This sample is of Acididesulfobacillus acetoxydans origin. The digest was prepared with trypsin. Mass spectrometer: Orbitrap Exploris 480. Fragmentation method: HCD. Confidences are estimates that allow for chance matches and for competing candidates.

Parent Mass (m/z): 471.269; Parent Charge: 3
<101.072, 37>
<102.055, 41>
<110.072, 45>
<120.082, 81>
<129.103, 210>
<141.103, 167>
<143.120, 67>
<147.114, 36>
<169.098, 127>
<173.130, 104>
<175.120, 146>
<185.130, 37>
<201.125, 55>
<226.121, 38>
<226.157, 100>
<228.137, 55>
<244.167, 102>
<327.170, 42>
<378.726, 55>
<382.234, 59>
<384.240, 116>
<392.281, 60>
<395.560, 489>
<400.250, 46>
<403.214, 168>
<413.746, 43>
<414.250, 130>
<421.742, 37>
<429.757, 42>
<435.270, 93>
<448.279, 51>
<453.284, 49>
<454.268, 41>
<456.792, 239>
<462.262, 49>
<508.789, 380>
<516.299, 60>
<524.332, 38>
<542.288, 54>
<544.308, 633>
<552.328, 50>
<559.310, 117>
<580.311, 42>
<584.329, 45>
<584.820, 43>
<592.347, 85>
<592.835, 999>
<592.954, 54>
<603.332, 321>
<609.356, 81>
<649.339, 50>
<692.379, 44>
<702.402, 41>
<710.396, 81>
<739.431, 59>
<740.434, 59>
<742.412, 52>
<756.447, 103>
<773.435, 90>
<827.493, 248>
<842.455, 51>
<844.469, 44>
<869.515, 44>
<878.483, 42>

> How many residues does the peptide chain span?
14 amino acid residues.

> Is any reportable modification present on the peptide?
None to report.

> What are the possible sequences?
#1 GGIPAGTVSIPMRR, probability 99%

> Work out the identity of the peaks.
m/z 592.84: y11^2+
m/z 544.31: y10^2+
m/z 395.56: y11^3+
m/z 508.79: y9^2+
m/z 175.12: y1
m/z 228.14: b3
m/z 542.29: y4-NH3
m/z 742.41: y6-NH3
m/z 462.26: y3
m/z 327.17: internal PAGT
m/z 429.76: y7^2+
m/z 226.12: internal PAG